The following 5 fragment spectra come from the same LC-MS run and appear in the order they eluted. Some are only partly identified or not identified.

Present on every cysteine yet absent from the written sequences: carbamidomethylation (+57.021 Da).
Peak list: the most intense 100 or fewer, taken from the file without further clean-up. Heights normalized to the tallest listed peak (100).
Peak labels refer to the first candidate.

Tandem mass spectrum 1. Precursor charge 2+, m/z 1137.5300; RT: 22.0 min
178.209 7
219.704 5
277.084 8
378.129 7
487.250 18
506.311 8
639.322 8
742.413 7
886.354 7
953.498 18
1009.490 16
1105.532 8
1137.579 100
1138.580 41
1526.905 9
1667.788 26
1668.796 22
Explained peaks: 277.08 is b2 | 378.13 is b3 | 487.25 is y4 | 953.50 is y9 | 1105.53 is prec-CH4SO++ | 1667.79 is y15 | 1668.80 is y15 isotope
Candidate peptides:
1. M[+15.9949]ETTKPESWNTPSGPKPENK: 0.90
PTMs: oxidation on M1
Matched intensity: 34%
Bonds covered: 5 of 19
Taxon: Flavobacterium johnsoniae

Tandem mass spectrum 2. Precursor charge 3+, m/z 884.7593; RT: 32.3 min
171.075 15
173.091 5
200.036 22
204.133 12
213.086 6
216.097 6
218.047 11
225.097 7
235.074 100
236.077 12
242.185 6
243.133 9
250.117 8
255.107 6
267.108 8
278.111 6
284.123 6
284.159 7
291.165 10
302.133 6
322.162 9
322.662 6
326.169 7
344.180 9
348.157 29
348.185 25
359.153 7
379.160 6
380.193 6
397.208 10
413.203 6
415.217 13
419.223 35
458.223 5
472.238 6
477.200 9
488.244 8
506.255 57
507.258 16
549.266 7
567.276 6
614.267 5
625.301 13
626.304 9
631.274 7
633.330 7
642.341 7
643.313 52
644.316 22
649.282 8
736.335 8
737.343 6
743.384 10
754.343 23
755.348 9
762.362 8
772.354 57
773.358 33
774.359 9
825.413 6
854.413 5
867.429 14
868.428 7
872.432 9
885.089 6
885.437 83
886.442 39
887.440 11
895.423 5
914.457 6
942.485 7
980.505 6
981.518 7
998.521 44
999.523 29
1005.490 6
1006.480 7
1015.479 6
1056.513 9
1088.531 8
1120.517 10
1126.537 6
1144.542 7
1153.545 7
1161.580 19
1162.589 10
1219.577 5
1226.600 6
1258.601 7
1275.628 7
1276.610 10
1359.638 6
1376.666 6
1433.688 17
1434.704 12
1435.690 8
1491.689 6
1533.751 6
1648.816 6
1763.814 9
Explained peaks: 171.08 is b2-CH4SO | 173.09 is internal-TA | 204.13 is y2 | 216.10 is internal-TN | 225.10 is internal-HS | 235.07 is b2 | 236.08 is b2 isotope | 242.19 is internal-LK | 243.13 is internal-IE | 250.12 is internal-NY-CO | 267.11 is internal-EH | 278.11 is internal-NY | 284.12 is internal-ETA-H2O | 284.16 is b3-CH4SO | 291.17 is y3 | 302.13 is internal-ETA | 322.16 is y7++ | 322.66 is y7++ isotope | 326.17 is internal-IET-H2O | 344.18 is internal-IET | 348.16 is b3 | 348.19 is y4 | 359.15 is internal-KDD | 379.16 is internal-TNY | 380.19 is internal-IEH | 413.20 is b4-CH4SO | 415.22 is internal-IETA | 419.22 is y5 | 458.22 is internal-KDDV | 472.24 is internal-LKDD | 477.20 is b4 | 488.24 is y6-H2O | 506.26 is y6 | 507.26 is y6 isotope | 625.30 is y7-H2O | 626.30 is y7-H2O isotope | 631.27 is b6-H2O | 643.31 is y7 | 644.32 is y7 isotope | 649.28 is b6 | 754.34 is y8-H2O | 755.35 is y8-H2O isotope | 762.36 is b7 | 772.35 is y8 | 773.36 is y8 isotope | 774.36 is y8 2nd isotope | 867.43 is y9-H2O | 868.43 is y9-H2O isotope | 980.51 is y10-H2O | 998.52 is y10 | 999.52 is y10 isotope | 1005.49 is b9 | 1056.51 is b10-CH4SO | 1088.53 is y21++ | 1120.52 is b10 | 1161.58 is y11 | 1162.59 is y11 isotope | 1219.58 is b11 | 1258.60 is b12-H2O | 1275.63 is y12 | 1276.61 is b12 | 1359.64 is b13-H2O | 1376.67 is y13 | 1433.69 is y14 | 1491.69 is b14
Candidate peptides:
1. SM[+15.9949]IETALKDDVGTNYLIEHSAGSGK: 0.99
PTMs: oxidation on M2
Matched intensity: 72%
Bonds covered: 19 of 24
Taxon: Flavobacterium johnsoniae

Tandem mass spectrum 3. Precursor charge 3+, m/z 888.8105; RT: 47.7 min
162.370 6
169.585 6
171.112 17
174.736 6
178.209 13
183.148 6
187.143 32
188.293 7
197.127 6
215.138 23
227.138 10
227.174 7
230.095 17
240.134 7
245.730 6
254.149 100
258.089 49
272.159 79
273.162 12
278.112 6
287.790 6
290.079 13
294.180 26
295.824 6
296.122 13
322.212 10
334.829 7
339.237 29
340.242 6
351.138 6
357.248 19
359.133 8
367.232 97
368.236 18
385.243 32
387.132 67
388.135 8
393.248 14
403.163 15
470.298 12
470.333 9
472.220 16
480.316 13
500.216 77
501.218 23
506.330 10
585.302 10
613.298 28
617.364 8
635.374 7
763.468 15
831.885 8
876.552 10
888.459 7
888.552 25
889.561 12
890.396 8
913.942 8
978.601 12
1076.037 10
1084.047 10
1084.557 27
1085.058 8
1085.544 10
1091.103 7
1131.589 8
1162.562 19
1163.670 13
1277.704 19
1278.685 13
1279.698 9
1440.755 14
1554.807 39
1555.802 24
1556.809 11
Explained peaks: 171.11 is b2 | 187.14 is internal-LT-CO | 197.13 is y3++ | 215.14 is internal-LT | 227.17 is internal-II | 230.10 is internal-PC-CO | 254.15 is b3-H2O | 258.09 is internal-PC | 272.16 is b3 | 273.16 is b3 isotope | 278.11 is internal-NY | 290.08 is internal-CE | 294.18 is y2 | 357.25 is a4 | 367.23 is b4-H2O | 368.24 is b4-H2O isotope | 385.24 is b4 | 387.13 is internal-PCE | 388.14 is internal-PCE isotope | 393.25 is y3 | 403.16 is internal-CEL | 470.30 is internal-KEIV | 480.32 is b5-H2O | 500.22 is internal-IPCE | 501.22 is internal-IPCE isotope | 506.33 is y4 | 613.30 is internal-PCELI | 617.36 is y5-H2O | 635.37 is y5 | 763.47 is y6 | 876.55 is y7 | 1084.05 is y18++ | 1131.59 is y19-H2O++ | 1163.67 is y10 | 1277.70 is y11 | 1440.76 is y12 | 1554.81 is y13 | 1555.80 is y13 isotope | 1556.81 is y13 2nd isotope
Candidate peptides:
1. GLTIIPCELINYNADTLKEIVFK: 0.99
PTMs: only the fixed ones
Matched intensity: 73%
Bonds covered: 14 of 22
Taxon: Flavobacterium johnsoniae

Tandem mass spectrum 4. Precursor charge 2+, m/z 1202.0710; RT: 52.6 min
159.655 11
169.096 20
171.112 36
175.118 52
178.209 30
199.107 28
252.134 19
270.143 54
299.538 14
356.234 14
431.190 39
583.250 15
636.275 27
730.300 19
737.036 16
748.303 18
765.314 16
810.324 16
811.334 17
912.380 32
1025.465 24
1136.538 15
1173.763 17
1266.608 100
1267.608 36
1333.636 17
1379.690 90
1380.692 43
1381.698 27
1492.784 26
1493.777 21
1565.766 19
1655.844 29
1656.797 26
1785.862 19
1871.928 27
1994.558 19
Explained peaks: 169.10 is internal-PA | 171.11 is a2 | 175.12 is y1 | 199.11 is b2 | 252.13 is b3-H2O | 270.14 is b3 | 431.19 is internal-PAFD | 636.28 is y5 | 730.30 is b7-H2O | 748.30 is b7 | 765.31 is y6 | 912.38 is y7 | 1025.47 is y8 | 1266.61 is y11 | 1267.61 is y11 isotope | 1379.69 is y12 | 1380.69 is y12 isotope | 1381.70 is y12 2nd isotope | 1492.78 is y13 | 1493.78 is y13 isotope | 1655.84 is y14 | 1871.93 is y16
Candidate peptides:
1. TPAFDSEYILGAILFENTMDR: 0.99
PTMs: none
Matched intensity: 75%
Bonds covered: 12 of 20
Taxon: Flavobacterium johnsoniae

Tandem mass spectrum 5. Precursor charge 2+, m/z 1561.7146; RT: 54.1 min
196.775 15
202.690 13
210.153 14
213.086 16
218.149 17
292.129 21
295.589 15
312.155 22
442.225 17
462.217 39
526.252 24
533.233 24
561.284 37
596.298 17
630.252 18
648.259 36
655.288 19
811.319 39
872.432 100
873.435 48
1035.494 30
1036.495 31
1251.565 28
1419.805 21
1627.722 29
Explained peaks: 213.09 is internal-PD | 218.15 is y2 | 292.13 is internal-YQ | 312.16 is internal-PDV | 442.23 is internal-LDNV | 462.22 is y4 | 526.25 is internal-PDVVD | 561.28 is y5 | 648.26 is b6-H2O | 655.29 is internal-PDVVDE | 811.32 is b7-H2O | 872.43 is y8 | 873.44 is y8 isotope | 1035.49 is y9 | 1036.50 is y9 isotope | 1251.57 is y11
Candidate peptides:
1. DSYQATYILDNVINNFTDYPDVVDEAK: 0.60

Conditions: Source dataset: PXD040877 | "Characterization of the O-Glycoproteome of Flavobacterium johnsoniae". The sample was taken from Flavobacterium johnsoniae UW101. The enzyme used for digestion was trypsin. Mass spectrometer used: Orbitrap Fusion Lumos.